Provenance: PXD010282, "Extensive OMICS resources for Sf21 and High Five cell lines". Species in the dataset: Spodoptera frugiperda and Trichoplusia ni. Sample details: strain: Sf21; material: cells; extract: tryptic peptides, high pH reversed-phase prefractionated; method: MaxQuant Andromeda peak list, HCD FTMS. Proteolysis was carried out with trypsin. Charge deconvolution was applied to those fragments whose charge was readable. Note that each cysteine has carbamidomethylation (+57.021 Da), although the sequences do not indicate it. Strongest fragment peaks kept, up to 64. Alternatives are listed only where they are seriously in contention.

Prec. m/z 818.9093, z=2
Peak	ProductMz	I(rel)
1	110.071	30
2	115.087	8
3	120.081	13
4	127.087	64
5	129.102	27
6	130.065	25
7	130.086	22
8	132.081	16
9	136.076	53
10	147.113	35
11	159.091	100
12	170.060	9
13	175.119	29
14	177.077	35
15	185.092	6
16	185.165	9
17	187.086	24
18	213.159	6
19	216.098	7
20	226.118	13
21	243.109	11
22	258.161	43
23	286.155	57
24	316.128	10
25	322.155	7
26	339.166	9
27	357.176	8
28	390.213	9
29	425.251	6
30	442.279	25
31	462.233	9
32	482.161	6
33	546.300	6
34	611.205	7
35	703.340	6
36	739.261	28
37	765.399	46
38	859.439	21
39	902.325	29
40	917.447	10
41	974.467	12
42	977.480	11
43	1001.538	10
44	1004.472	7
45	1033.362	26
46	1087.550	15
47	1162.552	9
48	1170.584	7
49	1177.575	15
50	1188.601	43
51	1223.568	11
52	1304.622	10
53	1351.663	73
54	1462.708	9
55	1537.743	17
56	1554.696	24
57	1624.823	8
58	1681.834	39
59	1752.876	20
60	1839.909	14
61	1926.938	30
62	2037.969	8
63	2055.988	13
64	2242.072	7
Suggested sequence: VWYTLDRPSEGWK - 99%
Modified residues: none; Molecular formula: C77H109N19O21; Calculated mass: 1635.8045 Da; Explained intensity: 43%; Bonds covered: 10 of 12; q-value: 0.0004; Precursor neutral mass: 1635.804 Da; Stretches of unproven order: P8-E10
Peak labels:
ion	m/z
y1+	147.113
y3+	390.213
y6+	703.340
y7+	859.439
y8+	974.467
y9+	1087.550
y10+	1188.601
y11+	1351.663
y12+	1537.743
b2+	286.155
b11+	1304.622
y1-H2O+	129.102
y1-NH3+	130.086
y10-H2O+	1170.584
b7-NH3+	917.447
a2+	258.161
int. PS	185.092
Y immonium	136.076
W immonium	159.091